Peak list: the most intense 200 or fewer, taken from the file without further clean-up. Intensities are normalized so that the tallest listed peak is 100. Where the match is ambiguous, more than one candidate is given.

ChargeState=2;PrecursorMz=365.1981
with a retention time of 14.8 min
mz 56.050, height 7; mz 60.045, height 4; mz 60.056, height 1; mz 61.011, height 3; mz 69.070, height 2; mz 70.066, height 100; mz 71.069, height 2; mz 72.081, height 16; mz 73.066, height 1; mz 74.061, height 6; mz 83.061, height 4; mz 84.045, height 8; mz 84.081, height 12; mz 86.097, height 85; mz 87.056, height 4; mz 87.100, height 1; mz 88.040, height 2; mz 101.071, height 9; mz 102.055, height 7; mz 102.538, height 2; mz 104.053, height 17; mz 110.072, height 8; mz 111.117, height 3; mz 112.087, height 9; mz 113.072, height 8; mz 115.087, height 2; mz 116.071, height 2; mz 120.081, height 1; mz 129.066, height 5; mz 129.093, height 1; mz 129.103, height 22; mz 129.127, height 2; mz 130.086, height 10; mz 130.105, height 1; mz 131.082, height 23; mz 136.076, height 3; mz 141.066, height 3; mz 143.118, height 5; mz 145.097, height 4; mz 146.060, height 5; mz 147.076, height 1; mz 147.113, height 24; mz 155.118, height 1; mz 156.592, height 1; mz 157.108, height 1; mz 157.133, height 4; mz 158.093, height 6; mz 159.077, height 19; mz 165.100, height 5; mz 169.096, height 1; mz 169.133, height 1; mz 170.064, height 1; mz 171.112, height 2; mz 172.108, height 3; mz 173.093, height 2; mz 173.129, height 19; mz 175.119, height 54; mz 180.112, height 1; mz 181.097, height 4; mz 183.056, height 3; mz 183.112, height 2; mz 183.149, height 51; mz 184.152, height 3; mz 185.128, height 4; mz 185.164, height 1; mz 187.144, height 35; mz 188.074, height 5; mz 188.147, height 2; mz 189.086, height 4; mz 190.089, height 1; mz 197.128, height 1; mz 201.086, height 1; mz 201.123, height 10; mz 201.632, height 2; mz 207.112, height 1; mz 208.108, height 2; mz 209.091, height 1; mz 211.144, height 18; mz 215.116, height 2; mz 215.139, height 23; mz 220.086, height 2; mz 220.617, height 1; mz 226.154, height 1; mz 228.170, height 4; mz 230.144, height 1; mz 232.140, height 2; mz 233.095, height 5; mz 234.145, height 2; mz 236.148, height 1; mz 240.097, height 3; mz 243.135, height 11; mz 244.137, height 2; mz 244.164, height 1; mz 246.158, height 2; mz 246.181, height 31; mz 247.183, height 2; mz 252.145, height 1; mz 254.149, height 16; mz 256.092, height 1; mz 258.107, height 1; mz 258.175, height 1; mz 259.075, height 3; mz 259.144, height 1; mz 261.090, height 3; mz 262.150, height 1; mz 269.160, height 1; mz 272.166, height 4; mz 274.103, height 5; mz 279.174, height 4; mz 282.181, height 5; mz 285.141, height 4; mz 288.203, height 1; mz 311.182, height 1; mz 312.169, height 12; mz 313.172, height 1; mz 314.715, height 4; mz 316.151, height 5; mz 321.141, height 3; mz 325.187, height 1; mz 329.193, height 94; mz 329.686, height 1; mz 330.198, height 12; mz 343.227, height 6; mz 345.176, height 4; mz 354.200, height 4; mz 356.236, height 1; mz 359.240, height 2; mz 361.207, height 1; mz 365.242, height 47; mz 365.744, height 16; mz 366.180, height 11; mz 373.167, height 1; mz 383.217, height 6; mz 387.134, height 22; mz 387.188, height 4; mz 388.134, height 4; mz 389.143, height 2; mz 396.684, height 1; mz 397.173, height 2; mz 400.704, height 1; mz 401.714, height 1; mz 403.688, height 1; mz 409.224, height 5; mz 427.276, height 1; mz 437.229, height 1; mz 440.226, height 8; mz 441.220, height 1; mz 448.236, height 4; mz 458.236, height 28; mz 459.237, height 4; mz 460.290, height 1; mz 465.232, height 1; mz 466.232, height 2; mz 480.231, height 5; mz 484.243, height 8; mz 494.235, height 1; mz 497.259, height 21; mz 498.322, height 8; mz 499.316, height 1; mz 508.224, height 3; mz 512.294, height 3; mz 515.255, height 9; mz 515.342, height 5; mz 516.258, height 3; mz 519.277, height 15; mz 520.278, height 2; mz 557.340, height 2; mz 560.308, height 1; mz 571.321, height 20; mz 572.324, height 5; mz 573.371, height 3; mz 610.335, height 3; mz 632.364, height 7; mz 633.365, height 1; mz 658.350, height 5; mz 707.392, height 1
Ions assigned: 175.119 = y(1) +R, 232.140 = y(2) +G, 329.193 = y(3) +P, 458.236 = y(4) +E, 571.321 = y(5) +L, 658.350 = y(6) +S, 159.077 = b(2) +AS, 157.108 = y(1)-H2O, 158.093 = y(1)-NH3, 215.116 = y(2)-NH3, 311.182 = y(3)-H2O, 312.169 = y(3)-NH3, 440.226 = y(4)-H2O, 220.617 = y(4)-H2O^2+, 141.066 = b(2)-H2O, 254.149 = b(3)-H2O, 131.082 = a(2), 244.164 = a(3), 173.129 = SL-CO internal, 183.112 = SL-H2O internal, 201.123 = SL internal, 215.139 = LE-CO internal, 243.135 = LE internal, 60.045 = S immonium, 70.066 = P immonium, 84.045 = E-H2O immonium, 86.097 = L/I immonium, 102.055 = E immonium, 112.087 = R-NH3 immonium, 71.069 = P immonium 13C, 87.100 = L/I immonium 13C, 244.137 = LE internal 13C, 313.172 = y(3)-NH3 13C, 330.198 = y(3) 13C, 459.237 = y(4) 13C, 572.324 = y(5) 13C
Assignment: ASLEPGR - confident
Chemical formula: C30H52N10O11
Theoretical neutral mass: 728.3817 Da
Mass error: -0.1 ppm
Matched intensity: 46%
Backbone bonds with an ion: 6 of 6
Protein match: PPM-type phosphatase domain-containing protein (FRAAL1846, Q0RPN4)
Protein's organism: Frankia alni
Measured neutral mass: 728.382 Da
Apparently also in the isolation window: PLASDVK [z=2] - 147.113 = y(1), 211.144 = b(2), 246.181 = y(2), 282.181 = b(3), 361.207 = y(3), 484.243 = b(5), 519.277 = y(5), 632.364 = y(6)

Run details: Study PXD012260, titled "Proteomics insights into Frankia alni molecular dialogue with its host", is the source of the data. The sample analysed here came from Frankia alni ACN14a. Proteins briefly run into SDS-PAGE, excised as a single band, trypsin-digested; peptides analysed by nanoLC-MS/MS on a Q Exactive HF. Sample details: strain: ACN14a. The digesting enzyme was trypsin.